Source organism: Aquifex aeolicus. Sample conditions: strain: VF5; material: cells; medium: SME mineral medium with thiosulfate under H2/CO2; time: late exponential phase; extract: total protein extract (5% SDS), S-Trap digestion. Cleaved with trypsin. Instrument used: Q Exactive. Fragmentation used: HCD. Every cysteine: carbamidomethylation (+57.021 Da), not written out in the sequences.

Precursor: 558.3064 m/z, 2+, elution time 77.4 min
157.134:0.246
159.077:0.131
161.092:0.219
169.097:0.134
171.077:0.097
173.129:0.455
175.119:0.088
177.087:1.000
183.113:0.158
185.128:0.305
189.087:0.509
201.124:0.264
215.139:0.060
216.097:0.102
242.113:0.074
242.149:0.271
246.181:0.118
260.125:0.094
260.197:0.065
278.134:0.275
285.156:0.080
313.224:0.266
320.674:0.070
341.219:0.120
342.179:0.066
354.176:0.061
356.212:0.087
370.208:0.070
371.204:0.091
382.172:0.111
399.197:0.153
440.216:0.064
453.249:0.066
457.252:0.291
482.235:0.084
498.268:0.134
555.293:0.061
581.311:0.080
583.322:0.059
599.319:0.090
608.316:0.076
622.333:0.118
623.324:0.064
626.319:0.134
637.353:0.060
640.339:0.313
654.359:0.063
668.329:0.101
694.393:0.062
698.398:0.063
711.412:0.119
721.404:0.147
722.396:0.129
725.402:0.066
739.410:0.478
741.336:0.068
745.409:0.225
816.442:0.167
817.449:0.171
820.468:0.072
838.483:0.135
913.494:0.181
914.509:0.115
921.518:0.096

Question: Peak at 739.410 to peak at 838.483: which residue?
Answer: The two peaks differ by 99.073; this matches valine (V), residue mass 99.068.

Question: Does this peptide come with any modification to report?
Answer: Negative.

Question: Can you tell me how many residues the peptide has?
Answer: It has 13 residues.

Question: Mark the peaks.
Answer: {"y2": 177.09, "y3": 278.13, "b2": 185.13, "b3": 242.15, "b4": 341.22, "b7": 583.32, "b8": 640.34, "b9": 739.41, "b10": 838.48, "y2-H2O": 159.08, "y3-H2O": 260.13, "b8-H2O": 622.33, "b9-H2O": 721.40, "b10-H2O": 820.47, "b11-H2O": 921.52, "a2": 157.13, "a4": 313.22, "a9": 711.41, "internal-TS-CO": 161.09, "internal-TS-H2O": 171.08, "internal-VT-CO": 173.13, "internal-VT-H2O": 183.11, "internal-TS": 189.09, "internal-VT": 201.12, "internal-QGV": 285.16, "internal-VGGQ": 342.18}

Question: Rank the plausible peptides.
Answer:
  IAGVGGQGVVTSA (prob. 99%)